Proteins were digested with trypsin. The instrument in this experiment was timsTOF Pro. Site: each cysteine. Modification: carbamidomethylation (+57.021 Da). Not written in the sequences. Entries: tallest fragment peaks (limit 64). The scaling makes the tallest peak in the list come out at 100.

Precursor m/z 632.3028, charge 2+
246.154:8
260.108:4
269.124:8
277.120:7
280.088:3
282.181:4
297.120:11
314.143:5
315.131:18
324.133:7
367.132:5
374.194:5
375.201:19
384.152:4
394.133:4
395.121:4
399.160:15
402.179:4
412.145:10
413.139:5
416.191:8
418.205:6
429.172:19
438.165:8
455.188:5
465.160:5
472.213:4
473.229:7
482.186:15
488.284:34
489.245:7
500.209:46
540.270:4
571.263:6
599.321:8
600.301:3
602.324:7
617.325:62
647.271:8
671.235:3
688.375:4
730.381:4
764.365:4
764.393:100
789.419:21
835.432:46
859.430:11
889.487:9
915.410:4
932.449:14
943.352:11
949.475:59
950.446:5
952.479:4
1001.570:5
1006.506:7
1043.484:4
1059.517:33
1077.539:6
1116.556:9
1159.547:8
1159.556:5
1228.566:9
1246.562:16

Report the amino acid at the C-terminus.
Arginine (R).

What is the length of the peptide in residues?
Residue count: 11.

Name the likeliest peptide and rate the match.
DAQNAFELEAR (prob. 99%)

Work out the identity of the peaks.
246.154 [y2+], 277.120 [int FE], 297.120 [b3-H2O+], 314.143 [int AQN], 315.131 [b3+], 375.201 [y3+], 412.145 [b4-NH3+], 429.172 [b4+], 472.213 [a5+], 488.284 [y4+], 500.209 [b5+], 599.321 [y5-H2O+], 600.301 [y5-NH3+], 617.325 [y5+], 647.271 [b6+], 764.393 [y6+], 835.432 [y7+], 932.449 [y8-NH3+], 949.475 [y8+], 1059.517 [y9-H2O+], 1077.539 [y9+]
Likely interfering peptide: VCIVTGAASGLGR (2+), giving 260.108 [b2+], 688.375 [y8+], 789.419 [y9+], 859.430 [b9+], 1001.570 [y11+]